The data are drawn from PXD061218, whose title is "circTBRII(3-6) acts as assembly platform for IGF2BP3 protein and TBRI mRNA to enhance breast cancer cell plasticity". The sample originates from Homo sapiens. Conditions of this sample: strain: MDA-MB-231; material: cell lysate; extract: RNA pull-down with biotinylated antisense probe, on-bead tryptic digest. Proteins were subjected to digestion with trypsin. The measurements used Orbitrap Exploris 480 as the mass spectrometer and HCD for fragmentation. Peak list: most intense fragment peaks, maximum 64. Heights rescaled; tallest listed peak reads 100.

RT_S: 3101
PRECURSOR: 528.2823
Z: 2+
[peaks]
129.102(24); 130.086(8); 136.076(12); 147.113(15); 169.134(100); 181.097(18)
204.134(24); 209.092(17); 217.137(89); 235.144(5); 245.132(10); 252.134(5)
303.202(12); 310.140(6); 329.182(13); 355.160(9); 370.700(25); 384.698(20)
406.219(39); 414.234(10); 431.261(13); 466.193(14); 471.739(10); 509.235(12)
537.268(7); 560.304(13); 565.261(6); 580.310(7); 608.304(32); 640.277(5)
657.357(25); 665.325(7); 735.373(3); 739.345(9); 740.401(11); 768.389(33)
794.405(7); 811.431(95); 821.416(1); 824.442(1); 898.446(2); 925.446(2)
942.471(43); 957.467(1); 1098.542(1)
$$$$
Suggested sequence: IMAT[Dehydrated]PEQVGK (0.90)
Modifications: dehydration on T4
Calculated monoisotopic mass: 1054.5481 Da
Error: +1.8 ppm
Matched intensity: 64%
Cleavages seen: 9 of 9
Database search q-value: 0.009
Taxon: Homo sapiens
Precursor neutral mass: 1054.550 Da
Order taken from the database: none
Fragment ions:
129.102 y1-H2O
130.086 y1-NH3
147.113 y1
181.097 internal-T[Dehydrated]P
204.134 y2
217.137 a2
245.132 b2
252.134 internal-AT[Dehydrated]P
303.202 y3
310.140 internal-T[Dehydrated]PE
329.182 y6++
355.160 internal-PEQ
370.700 y7++
406.219 y8++
414.234 y4-NH3
431.261 y4
471.739 y9++
560.304 y5
657.357 y6
740.401 y7
794.405 y8-NH3
811.431 y8
925.446 y9-NH3
942.471 y9